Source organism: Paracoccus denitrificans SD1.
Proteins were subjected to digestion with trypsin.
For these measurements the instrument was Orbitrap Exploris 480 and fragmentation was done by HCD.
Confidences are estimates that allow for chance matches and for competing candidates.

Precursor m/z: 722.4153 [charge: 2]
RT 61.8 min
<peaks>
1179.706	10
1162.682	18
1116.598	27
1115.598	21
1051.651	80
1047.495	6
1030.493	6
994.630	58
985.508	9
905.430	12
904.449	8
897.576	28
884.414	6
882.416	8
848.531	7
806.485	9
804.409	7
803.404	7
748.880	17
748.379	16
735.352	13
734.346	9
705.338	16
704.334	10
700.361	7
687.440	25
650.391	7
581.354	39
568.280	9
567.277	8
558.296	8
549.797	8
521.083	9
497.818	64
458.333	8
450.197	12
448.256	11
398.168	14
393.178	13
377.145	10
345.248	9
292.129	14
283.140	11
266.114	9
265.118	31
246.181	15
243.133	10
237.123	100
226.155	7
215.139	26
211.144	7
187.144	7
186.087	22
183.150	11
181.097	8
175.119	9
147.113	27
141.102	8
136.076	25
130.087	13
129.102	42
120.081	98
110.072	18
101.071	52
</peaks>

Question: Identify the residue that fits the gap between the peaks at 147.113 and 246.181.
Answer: gap=99.068; residue=valine (V); residue mass=99.068

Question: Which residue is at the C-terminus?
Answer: Lysine, symbol K.

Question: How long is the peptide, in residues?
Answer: Residues: 13.

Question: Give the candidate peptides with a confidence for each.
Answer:
  TYQGPPITQIVVK 99%

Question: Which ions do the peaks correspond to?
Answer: 237.123 a2+; 1051.651 y10+; 497.818 y9++; 994.630 y9+; 101.071 imm Q; 129.102 y1-H2O+; 581.354 y11-H2O++; 265.118 b2+; 897.576 y8+; 147.113 y1+; 215.139 int. IT; 136.076 imm Y; 687.440 y6+; 186.087 int. QG; 1162.682 y11-NH3+; 246.181 y2+; 292.129 int. YQ; 393.178 b3+; 130.087 y1-NH3+; 450.197 b4+; 183.150 int. PI-CO; 283.140 int. QGP; 1179.706 y11+; 345.248 y3+; 458.333 y4+; 211.144 int. PI; 187.144 int. IT-CO; 650.391 int. PPITQI

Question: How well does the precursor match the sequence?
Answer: Calculated m/z 722.4139 implies an error of +1.9 ppm.

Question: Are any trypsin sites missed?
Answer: Missed sites: 0.

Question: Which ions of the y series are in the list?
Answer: y1, y2, y3, y4, y6, y8, y9, y10 and y11.

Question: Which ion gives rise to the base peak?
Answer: m/z 237.123: a2+, the first 2 residues (TY), charge 1+, minus CO.